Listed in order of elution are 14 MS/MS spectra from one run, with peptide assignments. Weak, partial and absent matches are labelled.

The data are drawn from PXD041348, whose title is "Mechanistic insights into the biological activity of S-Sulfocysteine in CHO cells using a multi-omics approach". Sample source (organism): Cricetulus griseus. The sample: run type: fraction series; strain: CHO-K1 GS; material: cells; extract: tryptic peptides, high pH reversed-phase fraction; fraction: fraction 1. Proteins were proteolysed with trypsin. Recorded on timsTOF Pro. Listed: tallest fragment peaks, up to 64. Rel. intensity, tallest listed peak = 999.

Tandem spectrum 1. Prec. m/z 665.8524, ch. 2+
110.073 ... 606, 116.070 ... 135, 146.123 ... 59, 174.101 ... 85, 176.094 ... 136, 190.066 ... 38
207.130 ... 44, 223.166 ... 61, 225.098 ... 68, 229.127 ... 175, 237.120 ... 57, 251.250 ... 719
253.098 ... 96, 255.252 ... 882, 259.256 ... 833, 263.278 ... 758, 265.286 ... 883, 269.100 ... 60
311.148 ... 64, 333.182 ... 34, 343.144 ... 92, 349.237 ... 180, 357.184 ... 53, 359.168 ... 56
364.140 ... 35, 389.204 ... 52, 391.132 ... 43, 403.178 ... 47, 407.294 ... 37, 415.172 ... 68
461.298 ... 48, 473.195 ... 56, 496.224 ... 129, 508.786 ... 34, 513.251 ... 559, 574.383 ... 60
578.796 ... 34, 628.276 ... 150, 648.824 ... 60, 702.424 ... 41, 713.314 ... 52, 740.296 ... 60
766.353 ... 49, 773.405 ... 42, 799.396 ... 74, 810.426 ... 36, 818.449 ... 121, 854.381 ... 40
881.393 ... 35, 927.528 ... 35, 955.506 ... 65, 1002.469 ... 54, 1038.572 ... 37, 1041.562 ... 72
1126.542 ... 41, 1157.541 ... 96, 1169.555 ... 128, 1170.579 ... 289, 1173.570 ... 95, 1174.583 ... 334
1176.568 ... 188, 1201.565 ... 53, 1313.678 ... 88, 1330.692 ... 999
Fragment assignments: 513.251 -> y4 | 628.276 -> y5 | 461.298 -> b2 | 574.383 -> b3 | 818.449 -> b5 | 955.506 -> b6 | 578.796 -> b8^2 | 359.168 -> y3-17 | 496.224 -> y4-17 | 740.296 -> y6-17 | 1330.692 -> p | 110.073 -> imm. H
Candidates, best first:
  (+304.21)-GVIEDHSNR (prob. 80%)
Neutral mass: 1329.690 Da

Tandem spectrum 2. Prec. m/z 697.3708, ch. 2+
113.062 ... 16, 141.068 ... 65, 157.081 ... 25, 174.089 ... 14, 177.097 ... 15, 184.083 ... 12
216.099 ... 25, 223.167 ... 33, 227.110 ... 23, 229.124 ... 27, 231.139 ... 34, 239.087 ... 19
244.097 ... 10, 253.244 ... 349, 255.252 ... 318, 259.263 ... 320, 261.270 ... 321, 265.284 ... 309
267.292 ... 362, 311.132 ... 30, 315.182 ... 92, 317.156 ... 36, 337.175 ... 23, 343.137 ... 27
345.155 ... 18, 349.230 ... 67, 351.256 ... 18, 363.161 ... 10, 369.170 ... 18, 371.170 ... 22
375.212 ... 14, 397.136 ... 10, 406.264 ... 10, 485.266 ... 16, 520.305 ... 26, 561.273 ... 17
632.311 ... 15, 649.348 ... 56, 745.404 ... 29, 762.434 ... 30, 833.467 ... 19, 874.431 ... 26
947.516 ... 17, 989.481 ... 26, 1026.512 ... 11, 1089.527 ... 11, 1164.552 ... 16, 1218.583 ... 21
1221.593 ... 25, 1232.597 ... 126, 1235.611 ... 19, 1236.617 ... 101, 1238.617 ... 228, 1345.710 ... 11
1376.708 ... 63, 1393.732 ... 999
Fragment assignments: 561.273 -> y5 | 632.311 -> y6 | 745.404 -> y7 | 874.431 -> y8 | 406.264 -> b1 | 520.305 -> b2 | 649.348 -> b3 | 762.434 -> b4 | 833.467 -> b5 | 947.516 -> b6 | 1393.732 -> p
Candidates, best first:
  (+304.21)-TNEIANANSR (prob. 85%)
Modified residues: a TMTpro tag on the N-terminus; Theoretical neutral mass: 1392.7282 Da; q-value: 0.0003; Neutral mass: 1392.727 Da; Termini: one end was not made by the enzyme

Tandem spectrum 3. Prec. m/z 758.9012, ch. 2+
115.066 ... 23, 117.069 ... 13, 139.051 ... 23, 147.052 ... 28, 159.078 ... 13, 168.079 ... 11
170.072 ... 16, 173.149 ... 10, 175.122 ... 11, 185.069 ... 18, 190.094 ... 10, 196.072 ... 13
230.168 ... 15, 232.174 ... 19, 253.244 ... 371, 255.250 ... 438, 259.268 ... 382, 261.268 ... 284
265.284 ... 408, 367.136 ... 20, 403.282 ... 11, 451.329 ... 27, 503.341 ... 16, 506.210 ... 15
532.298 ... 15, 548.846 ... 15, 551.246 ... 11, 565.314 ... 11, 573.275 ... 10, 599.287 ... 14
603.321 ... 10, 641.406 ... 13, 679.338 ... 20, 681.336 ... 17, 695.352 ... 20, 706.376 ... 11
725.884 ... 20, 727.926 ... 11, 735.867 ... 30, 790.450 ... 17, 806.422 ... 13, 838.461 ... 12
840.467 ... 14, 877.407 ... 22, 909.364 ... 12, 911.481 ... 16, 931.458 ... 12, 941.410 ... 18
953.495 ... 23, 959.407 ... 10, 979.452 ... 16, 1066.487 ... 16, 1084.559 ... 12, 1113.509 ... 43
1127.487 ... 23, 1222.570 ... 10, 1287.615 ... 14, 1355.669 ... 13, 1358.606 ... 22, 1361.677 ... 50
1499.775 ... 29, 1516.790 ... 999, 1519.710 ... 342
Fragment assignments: 838.461 -> y5 | 953.495 -> y6 | 1113.509 -> y7 | 679.338 -> b3 | 979.452 -> b6 | 1066.487 -> b7 | 1516.790 -> p
Candidates, best first:
  (+304.21)-VC(+57.02)DENGSK(+304.21) (prob. 80%)
Neutral mass: 1515.788 Da

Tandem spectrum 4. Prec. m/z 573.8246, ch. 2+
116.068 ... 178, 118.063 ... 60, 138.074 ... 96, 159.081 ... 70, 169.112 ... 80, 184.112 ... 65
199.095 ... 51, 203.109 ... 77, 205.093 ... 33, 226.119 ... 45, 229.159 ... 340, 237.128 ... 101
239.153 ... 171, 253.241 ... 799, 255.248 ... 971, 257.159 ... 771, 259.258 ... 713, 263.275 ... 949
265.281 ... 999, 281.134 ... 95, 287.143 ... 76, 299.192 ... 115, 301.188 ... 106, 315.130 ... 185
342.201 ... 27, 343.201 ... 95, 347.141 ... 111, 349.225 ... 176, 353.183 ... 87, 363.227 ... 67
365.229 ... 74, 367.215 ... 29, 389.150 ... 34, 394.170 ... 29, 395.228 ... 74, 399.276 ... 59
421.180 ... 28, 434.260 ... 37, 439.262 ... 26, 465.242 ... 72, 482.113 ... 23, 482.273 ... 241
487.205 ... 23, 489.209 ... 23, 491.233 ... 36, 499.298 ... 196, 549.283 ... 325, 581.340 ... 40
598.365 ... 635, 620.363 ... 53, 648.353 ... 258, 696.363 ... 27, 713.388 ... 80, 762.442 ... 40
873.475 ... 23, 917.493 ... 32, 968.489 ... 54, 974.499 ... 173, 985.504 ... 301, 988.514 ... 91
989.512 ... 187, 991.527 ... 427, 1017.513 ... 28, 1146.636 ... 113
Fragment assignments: 499.298 -> y4 | 598.365 -> y5 | 713.388 -> y6 | 434.260 -> b1 | 549.283 -> b2 | 648.353 -> b3 | 873.475 -> b5 | 257.159 -> y2-17 | 482.273 -> y4-17 | 581.340 -> y5-17 | 696.363 -> y6-17 | 620.363 -> a3 | 1146.636 -> p
Candidates, best first:
  (+304.21)-EDVPQVR (prob. 90%)
Modified residues: a TMTpro tag on the N-terminus; Theoretical neutral mass: 1145.6365 Da; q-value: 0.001; Neutral mass: 1145.635 Da; Termini: one end was not made by the enzyme

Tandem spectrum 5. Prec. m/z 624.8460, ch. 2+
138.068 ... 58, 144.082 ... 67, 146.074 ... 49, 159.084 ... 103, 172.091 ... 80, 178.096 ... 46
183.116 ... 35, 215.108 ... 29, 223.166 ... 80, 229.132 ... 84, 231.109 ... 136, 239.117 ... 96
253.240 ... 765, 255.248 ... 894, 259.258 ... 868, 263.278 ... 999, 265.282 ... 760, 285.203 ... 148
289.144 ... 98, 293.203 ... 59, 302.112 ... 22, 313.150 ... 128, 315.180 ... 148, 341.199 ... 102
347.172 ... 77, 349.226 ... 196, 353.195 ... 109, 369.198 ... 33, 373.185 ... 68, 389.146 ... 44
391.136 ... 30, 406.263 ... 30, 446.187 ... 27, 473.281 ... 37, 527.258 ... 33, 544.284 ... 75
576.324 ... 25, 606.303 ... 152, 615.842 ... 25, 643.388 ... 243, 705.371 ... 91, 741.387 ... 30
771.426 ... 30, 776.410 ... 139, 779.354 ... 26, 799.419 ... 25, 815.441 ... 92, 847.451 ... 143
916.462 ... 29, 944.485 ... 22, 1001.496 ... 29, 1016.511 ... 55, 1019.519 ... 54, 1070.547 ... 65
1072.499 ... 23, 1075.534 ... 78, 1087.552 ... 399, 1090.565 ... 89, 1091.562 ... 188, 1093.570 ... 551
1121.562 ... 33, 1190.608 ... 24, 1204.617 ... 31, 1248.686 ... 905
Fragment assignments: 473.281 -> y4 | 643.388 -> y6 | 815.441 -> y8 | 606.303 -> b3 | 705.371 -> b4 | 776.410 -> b5 | 847.451 -> b6 | 741.387 -> y7-17 | 406.263 -> a1 | 615.842 -> p-18^2 | 1248.686 -> p
Candidates, best first:
  (+304.21)-EGDVAALNR (prob. 60%)
Neutral mass: 1247.677 Da

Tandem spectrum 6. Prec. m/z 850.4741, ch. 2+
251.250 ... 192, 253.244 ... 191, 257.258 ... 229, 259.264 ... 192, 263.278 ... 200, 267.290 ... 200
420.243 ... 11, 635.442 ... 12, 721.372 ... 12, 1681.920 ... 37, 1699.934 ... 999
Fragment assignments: 635.442 -> y3 | 420.243 -> b1 | 721.372 -> b4 | 1699.934 -> p
Candidates, best first:
  (+304.21)-DATEQTDLAK(+304.21) (prob. 80%)
Neutral mass: 1698.934 Da

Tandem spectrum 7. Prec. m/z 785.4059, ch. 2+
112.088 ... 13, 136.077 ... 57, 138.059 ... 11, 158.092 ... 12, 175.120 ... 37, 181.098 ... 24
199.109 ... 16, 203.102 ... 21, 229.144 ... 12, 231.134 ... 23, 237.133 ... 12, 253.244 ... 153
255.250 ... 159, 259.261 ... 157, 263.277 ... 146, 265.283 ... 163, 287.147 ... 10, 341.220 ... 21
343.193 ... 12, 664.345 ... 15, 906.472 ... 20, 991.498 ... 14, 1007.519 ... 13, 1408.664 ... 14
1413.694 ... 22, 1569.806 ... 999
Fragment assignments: 175.120 -> y1 | 906.472 -> y7 | 1007.519 -> y8 | 664.345 -> b3 | 991.498 -> b6 | 158.092 -> y1-17 | 1569.806 -> p | 112.088 -> imm. R-17 | 136.077 -> imm. Y
Candidates, best first:
  (+304.21)-EETPTEYLQR (prob. 85%)
Modified residues: a TMTpro tag on the N-terminus; Theoretical neutral mass: 1568.8007 Da; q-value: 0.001; Neutral mass: 1568.797 Da; Termini: one end was not made by the enzyme

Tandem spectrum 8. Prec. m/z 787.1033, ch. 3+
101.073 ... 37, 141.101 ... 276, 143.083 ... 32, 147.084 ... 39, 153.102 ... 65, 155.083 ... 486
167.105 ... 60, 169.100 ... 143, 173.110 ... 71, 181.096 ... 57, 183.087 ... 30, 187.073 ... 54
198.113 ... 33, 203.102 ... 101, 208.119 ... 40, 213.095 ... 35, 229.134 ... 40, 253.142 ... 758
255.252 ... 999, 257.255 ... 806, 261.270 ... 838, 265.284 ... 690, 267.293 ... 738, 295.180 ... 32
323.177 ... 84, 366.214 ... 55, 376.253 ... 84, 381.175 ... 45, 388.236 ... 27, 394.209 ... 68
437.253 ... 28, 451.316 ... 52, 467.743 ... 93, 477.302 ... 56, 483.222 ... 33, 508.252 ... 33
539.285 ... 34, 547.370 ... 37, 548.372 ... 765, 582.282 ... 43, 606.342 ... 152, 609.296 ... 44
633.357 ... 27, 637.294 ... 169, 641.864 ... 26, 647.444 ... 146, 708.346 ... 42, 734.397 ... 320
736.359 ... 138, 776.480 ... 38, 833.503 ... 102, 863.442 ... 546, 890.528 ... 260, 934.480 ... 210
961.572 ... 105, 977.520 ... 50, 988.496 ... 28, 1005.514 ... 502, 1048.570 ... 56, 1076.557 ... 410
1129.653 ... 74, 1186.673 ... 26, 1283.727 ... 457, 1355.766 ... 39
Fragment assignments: 451.316 -> y1 | 548.372 -> y2 | 647.444 -> y3 | 776.480 -> y4 | 833.503 -> y5 | 890.528 -> y6 | 961.572 -> y7 | 1129.653 -> y9 | 1186.673 -> y10 | 1283.727 -> y11 | 376.253 -> b1 | 477.302 -> b2 | 606.342 -> b3 | 734.397 -> b4 | 863.442 -> b5 | 934.480 -> b6 | 1005.514 -> b7 | 1076.557 -> b8 | 437.253 -> y6-17^2 | 633.357 -> y11-18^2 | 988.496 -> b7-17 | 977.520 -> a7 | 394.209 -> internal PGPAA | 483.222 -> internal PAAGGE
Candidates, best first:
  (+304.21)-ATEQEAAAPGPAAGGEVPK(+304.21) (prob. 90%)
Modified residues: a TMTpro tag on the N-terminus and a TMTpro tag on K19; Theoretical neutral mass: 2358.2676 Da; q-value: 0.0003; From protein: Brain abundant, membrane attached signal protein 1 (LOC113833947, A0A8C2LTY0); Organism: Cricetulus griseus; Neutral mass: 2358.288 Da; Termini: one end was not made by the enzyme

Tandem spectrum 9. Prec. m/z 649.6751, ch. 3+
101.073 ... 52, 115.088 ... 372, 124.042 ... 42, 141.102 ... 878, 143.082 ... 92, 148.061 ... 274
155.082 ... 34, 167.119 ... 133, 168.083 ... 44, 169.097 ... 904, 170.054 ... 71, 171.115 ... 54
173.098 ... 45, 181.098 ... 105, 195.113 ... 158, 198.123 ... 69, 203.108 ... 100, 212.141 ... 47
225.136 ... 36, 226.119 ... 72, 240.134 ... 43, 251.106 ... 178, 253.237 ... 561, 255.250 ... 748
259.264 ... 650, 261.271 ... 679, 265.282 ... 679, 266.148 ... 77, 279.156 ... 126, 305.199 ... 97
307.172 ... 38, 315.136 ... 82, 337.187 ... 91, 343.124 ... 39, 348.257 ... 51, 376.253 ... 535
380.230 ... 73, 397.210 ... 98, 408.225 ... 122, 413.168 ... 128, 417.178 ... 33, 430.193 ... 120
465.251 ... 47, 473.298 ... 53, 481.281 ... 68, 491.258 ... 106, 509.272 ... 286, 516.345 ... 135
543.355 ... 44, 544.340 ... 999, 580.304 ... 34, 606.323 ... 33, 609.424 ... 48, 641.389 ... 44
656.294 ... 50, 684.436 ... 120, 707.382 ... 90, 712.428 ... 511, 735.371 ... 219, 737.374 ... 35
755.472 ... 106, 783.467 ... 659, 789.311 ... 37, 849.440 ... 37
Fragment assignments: 148.061 -> y1 | 430.193 -> y4 | 656.294 -> y6 | 376.253 -> b1 | 473.298 -> b2 | 544.340 -> b3 | 641.389 -> b4 | 712.428 -> b5 | 783.467 -> b6 | 315.136 -> y3-18 | 413.168 -> y4-17 | 348.257 -> a1 | 516.345 -> a3 | 684.436 -> a5 | 755.472 -> a6 | 240.134 -> internal APA | 266.148 -> internal PAP | 337.187 -> internal PAPA | 408.225 -> internal PAPAA | 509.272 -> internal PPAAAT
Candidates, best first:
  (+304.21)-APAPAAPPAAATPEPQGE (prob. 99%)
Modified residues: a TMTpro tag on the N-terminus; Theoretical neutral mass: 1946.0070 Da; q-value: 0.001; From protein: Brain abundant, membrane attached signal protein 1 (LOC113833947, A0A8C2LTY0); Organism: Cricetulus griseus; Neutral mass: 1946.003 Da; Termini: one end was not made by the enzyme

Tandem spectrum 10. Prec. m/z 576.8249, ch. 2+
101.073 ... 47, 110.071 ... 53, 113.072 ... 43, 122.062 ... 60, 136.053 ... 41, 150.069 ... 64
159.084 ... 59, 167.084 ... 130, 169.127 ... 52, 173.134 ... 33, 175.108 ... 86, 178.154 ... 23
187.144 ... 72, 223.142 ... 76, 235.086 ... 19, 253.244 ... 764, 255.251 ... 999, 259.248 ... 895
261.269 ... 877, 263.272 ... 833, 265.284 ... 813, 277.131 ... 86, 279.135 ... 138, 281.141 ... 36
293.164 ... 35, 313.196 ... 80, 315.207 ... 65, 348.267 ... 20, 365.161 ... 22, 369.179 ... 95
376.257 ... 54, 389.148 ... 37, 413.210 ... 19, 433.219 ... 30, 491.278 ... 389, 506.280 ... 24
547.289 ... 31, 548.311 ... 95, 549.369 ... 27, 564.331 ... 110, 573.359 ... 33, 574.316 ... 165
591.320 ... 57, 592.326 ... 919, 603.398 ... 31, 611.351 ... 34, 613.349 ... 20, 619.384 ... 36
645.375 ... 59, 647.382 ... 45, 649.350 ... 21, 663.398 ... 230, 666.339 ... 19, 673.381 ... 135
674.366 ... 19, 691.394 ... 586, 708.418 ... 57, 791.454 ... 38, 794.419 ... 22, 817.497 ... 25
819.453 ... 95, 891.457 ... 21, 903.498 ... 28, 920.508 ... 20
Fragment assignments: 491.278 -> b2 | 592.326 -> b3 | 691.394 -> b4 | 819.453 -> b5 | 920.508 -> b6 | 574.316 -> b3-18 | 673.381 -> b4-18 | 564.331 -> a3 | 663.398 -> a4 | 791.454 -> a5
Candidates, best first:
  (+304.21)-ADTVQTTI (prob. 98%)
Modified residues: a TMTpro tag on the N-terminus; Theoretical neutral mass: 1151.6359 Da; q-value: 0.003; Neutral mass: 1151.635 Da; Termini: one end was not made by the enzyme

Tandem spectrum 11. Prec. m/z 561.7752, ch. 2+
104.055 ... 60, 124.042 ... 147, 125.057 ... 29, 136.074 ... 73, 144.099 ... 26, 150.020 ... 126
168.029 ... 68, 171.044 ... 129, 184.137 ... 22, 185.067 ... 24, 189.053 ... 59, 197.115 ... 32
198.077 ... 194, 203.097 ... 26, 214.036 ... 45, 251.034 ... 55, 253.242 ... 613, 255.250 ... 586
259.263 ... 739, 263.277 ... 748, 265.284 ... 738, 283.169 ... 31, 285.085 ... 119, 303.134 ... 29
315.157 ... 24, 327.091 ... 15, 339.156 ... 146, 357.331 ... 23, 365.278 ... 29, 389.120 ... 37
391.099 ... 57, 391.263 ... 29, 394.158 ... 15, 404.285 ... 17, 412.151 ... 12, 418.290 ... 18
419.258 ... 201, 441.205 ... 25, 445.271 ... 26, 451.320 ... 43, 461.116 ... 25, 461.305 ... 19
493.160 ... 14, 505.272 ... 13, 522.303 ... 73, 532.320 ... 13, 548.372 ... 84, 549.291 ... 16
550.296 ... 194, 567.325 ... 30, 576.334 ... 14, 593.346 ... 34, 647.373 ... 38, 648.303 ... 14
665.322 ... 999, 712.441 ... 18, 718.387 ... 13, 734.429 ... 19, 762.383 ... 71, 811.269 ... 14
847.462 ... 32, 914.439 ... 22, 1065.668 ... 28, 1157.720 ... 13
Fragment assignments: 419.258 -> b1 | 550.296 -> b2 | 665.322 -> b3 | 762.383 -> b4 | 441.205 -> y4-17 | 648.303 -> b3-17 | 391.263 -> a1 | 522.303 -> a2 | 104.055 -> imm. M
Candidates, best first:
  (+304.21)-NMDPLND (prob. 75%)
Neutral mass: 1121.536 Da

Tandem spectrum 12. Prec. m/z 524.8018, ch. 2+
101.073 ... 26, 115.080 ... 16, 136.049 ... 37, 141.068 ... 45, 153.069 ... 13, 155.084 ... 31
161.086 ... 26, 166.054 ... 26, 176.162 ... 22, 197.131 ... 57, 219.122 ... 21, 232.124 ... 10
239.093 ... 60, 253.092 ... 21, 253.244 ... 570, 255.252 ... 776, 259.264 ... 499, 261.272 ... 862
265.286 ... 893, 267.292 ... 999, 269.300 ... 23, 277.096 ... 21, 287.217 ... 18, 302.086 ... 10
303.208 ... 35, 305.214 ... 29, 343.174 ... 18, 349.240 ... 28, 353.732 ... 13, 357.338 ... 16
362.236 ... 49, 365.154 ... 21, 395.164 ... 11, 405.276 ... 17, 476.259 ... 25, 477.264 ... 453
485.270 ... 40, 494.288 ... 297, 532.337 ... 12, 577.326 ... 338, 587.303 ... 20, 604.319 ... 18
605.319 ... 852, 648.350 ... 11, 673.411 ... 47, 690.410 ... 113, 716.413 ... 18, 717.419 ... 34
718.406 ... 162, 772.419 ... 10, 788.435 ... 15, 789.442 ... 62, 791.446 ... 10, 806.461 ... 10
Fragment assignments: 362.236 -> b1 | 477.264 -> b2 | 605.319 -> b3 | 718.406 -> b4 | 789.442 -> b5 | 772.419 -> b5-17 | 577.326 -> a3 | 690.410 -> a4 | 305.214 -> intact tag
Candidates, best first:
  (+304.21)-GDQIAQL (prob. 90%)
Modified residues: a TMTpro tag on the N-terminus; Theoretical neutral mass: 1047.5885 Da; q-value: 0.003; Neutral mass: 1047.589 Da; Termini: one end was not made by the enzyme

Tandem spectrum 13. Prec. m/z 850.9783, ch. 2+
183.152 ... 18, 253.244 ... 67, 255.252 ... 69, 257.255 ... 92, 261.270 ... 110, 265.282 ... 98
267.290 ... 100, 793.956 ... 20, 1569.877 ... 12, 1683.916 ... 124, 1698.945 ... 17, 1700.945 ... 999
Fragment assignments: 1700.945 -> p
Candidates, best first:
  (+304.21)-DLEIERPILGQN (prob. 60%)
Neutral mass: 1699.942 Da

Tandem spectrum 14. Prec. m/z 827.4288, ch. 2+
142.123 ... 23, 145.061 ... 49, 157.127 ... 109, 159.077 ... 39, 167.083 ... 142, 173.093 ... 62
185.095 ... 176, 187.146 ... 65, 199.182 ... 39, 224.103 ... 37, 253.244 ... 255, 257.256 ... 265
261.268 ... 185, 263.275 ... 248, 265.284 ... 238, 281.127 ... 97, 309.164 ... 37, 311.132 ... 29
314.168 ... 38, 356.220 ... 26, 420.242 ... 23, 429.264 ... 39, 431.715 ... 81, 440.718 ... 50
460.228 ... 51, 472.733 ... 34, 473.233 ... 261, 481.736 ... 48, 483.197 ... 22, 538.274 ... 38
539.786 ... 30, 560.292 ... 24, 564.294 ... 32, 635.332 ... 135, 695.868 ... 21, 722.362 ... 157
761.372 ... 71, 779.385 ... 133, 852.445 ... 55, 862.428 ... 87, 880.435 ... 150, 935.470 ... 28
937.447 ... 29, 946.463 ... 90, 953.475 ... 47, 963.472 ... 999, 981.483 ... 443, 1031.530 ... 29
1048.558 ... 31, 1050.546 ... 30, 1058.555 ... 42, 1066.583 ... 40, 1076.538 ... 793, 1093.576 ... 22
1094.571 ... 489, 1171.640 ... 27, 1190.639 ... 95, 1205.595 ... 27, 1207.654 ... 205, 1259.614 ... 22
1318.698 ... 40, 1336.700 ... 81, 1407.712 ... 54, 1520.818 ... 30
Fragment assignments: 560.292 -> y5 | 420.242 -> b1 | 564.294 -> b3 | 635.332 -> b4 | 722.362 -> b5 | 779.385 -> b6 | 880.435 -> b7 | 981.483 -> b8 | 1094.571 -> b9 | 1207.654 -> b10 | 1336.700 -> b11 | 1407.712 -> b12 | 1520.818 -> b13 | 761.372 -> b6-18 | 862.428 -> b7-18 | 963.472 -> b8-18 | 1076.538 -> b9-18 | 1318.698 -> b11-18 | 852.445 -> a7 | 145.061 -> internal GS | 159.077 -> internal SA | 356.220 -> internal LLE
Candidates, best first:
  (+304.21)-DGSASGTTLLEALD (prob. 99%)
Modified residues: a TMTpro tag on the N-terminus; Theoretical neutral mass: 1652.8430 Da; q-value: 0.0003; Neutral mass: 1652.843 Da; Termini: one end was not made by the enzyme